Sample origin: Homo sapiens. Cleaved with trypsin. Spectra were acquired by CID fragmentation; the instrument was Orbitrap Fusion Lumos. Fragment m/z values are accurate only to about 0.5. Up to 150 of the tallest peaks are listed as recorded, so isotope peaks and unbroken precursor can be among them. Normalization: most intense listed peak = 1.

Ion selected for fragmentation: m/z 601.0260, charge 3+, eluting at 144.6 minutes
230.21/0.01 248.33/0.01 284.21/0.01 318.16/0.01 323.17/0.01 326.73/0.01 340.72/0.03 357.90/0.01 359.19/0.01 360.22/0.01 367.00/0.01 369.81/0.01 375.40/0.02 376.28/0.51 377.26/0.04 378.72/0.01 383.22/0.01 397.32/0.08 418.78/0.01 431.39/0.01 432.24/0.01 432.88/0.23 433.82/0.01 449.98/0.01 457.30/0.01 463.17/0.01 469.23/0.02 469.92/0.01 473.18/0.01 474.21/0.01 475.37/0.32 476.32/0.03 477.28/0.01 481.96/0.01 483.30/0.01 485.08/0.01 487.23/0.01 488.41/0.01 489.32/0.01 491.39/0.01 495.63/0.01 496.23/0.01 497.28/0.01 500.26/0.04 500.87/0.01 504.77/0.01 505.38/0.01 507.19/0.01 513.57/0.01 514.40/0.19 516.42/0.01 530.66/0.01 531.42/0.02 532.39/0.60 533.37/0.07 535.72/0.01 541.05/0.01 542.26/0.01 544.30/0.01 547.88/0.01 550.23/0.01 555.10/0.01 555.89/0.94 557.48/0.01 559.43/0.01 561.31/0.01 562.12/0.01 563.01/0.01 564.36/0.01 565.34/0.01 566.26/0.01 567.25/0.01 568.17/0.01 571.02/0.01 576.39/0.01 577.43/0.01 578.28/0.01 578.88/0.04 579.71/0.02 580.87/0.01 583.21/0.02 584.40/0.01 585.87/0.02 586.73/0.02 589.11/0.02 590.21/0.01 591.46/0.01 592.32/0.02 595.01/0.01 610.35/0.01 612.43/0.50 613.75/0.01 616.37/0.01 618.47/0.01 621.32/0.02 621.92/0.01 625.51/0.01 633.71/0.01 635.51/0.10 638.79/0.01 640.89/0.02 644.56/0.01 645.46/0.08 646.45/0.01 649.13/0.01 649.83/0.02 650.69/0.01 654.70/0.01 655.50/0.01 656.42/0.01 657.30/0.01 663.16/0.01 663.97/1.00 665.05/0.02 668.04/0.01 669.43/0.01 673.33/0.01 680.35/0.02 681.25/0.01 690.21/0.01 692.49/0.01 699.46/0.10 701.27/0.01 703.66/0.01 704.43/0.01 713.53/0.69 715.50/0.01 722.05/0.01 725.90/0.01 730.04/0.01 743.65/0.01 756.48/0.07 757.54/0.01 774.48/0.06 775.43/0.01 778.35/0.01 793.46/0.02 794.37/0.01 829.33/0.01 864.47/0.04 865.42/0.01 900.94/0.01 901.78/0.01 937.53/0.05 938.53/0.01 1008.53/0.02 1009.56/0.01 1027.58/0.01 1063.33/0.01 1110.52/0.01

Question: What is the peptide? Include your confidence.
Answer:
- [TMT6plex]-EHALLAYT[Formyl]LGVK[TMT6plex] (very likely)

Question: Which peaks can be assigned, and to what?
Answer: 340.72 b4^2; 376.28 y1; 377.26 y1 13C; 397.32 b5^2; 432.88 b6^2; 469.23 y6^2; 475.37 y2; 476.32 y2 13C; 514.40 b7^2 or y3-H2O; 532.39 y3; 533.37 y3 13C; 578.88 b8^2; 635.51 b9^2; 645.46 y4; 646.45 y4 13C; 663.97 b10^2; 713.53 b11^2; 756.48 y5-H2O; 757.54 y5-H2O 13C; 774.48 y5; 775.43 y5 13C; 864.47 b6; 865.42 b6 13C; 937.53 y6; 938.53 y6 13C

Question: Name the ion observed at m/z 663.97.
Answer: m/z 663.97 corresponds to b10^2, i.e. the first 10 residues (EHALLAYTLG), charge 2+.

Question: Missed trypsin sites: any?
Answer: None present.